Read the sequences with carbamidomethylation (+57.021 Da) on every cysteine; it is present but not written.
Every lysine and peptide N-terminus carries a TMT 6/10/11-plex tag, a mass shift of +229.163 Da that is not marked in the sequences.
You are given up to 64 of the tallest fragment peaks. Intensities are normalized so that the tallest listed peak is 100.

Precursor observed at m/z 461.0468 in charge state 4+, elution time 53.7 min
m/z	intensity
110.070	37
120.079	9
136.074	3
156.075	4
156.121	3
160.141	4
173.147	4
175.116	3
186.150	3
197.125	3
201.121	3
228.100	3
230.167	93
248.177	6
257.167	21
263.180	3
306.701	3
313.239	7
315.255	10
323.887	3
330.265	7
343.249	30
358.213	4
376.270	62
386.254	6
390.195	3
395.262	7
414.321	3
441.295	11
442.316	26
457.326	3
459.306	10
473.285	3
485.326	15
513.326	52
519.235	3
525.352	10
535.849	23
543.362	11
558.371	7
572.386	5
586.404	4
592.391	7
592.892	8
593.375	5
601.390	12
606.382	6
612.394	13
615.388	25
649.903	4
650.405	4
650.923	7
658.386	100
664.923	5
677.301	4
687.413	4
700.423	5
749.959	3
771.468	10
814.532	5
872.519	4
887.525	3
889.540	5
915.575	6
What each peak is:
Imm-H: 110.070
internal VT: 201.121
cleaved tag: 230.167
y2++: 257.167
y3++: 306.701
a1: 315.255
y4+++: 323.887
b1: 343.249
y1: 376.270
y6+++: 395.262
a2: 414.321
internal TK-H2O: 441.295
b2: 442.316
internal KV: 457.326
internal TK: 459.306
y4++: 485.326
y2: 513.326
b3-H2O: 525.352
y5++: 535.849
b3: 543.362
internal TKV: 558.371
internal LTK: 572.386
y6++: 592.391
y6++ 13C: 592.892
b7-H2O++: 606.382
y3: 612.394
b7++: 615.388
y7++: 649.903
y7++ 13C: 650.405
b4: 658.386
b8++: 664.923
internal DLTK: 687.413
y8++: 700.423
y9++: 749.959
b5: 771.468
b6: 872.519
Proposed peptides:
1. LVTDLTKVHK | high
PTMs: only the fixed ones; Molecular formula: C76[13C]12H152N17[15N]3O21; Calculated monoisotopic mass: 1840.1755 Da; Precursor error: -9.4 ppm; Cleavages seen: 9 of 9; Protein's organism: Bos taurus; Precursor neutral mass: 1840.158 Da; Residues whose order the peaks leave open: none

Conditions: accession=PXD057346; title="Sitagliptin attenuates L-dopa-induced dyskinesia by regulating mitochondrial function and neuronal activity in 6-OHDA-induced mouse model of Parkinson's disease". Sample origin: Mus musculus. Sample details: run type: fraction series; material: striatum; mixed conditions: vehicle + L-dopa and sitagliptin + L-dopa; fraction: fraction 01. For digestion, trypsin was used. Fragmentation was carried out by HCD, with Orbitrap Exploris 240 as the instrument.